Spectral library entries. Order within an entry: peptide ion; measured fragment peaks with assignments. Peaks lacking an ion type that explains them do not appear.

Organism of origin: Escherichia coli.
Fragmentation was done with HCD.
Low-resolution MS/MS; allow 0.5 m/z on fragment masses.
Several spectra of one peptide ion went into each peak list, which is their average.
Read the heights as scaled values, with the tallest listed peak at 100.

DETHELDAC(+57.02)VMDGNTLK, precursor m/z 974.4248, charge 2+
612.3   100 b5+
532.4   76 y5+
1336.7   59 y12+
1223.6   53 y11+
1465.7   42 y13+
840.4   42 b7+
778.4   42 y7+
725.4   41 b6+
1337.6   37 y12+ iso1
455.2   37 a4+
911.4   31 b8+
260.2   26 y2+
647.4   25 y6+
613.3   24 b5+ iso1
1224.6   23 y11+ iso1
1416.6   17 b12+
912.4   13 b8+ iso1
841.4   10 b7+ iso1
1448.7   10 y13-NH3+
Confidence: near certain